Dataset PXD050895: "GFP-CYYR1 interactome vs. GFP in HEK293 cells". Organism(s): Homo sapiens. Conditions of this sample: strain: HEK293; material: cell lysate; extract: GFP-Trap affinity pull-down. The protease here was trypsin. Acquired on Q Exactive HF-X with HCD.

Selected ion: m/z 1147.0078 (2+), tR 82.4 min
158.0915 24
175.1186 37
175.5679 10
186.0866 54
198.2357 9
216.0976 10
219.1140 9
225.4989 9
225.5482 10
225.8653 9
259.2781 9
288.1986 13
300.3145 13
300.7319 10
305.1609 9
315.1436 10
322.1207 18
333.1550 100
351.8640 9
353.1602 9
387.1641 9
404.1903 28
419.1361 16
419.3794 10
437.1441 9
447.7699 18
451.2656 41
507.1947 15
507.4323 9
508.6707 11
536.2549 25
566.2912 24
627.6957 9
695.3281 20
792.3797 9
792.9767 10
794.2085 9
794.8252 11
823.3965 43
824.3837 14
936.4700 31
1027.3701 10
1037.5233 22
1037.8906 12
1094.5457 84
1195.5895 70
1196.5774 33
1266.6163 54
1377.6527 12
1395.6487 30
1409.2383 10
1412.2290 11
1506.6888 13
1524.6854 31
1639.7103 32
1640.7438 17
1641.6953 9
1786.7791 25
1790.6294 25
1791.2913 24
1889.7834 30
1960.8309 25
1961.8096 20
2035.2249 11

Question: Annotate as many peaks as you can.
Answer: 175.12 y1 +R, 288.20 y2 +L, 451.27 y3 +Y, 566.29 y4 +D, 695.33 y5 +E, 823.40 y6 +Q, 936.47 y7 +I, 1037.52 y8 +T, 1094.55 y9 +G, 1195.59 y10 +T, 1266.62 y11 +A, 1395.65 y12 +E, 1524.69 y13 +E, 1639.71 y14 +D, 1786.78 y15 +F, 1889.78 y16 +C, 1960.83 y17 +A, 186.09 b2 +NA, 333.16 b3 +F, 404.19 b4 +A, 507.19 b5 +C, 1027.37 b9, 1377.65 y12-18, 1506.69 y13-18, 315.14 b3-18, 387.16 b4-17, 158.09 a2, 305.16 a3, 322.12 FAC internal, 437.14 ACFD internal

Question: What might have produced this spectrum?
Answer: NAFACFDEEATGTIQEDYLR
Estimated probability: 0.99

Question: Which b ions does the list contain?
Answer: b2, b3, b4, b5 and b9.

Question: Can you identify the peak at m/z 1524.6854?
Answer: mz=1524.6854; ion=y13; description=the last 13 residues (EEATGTIQEDYLR), charge 1+

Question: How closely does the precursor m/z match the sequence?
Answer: Calculation gives m/z 1147.0075, hence an error of +0.2 ppm.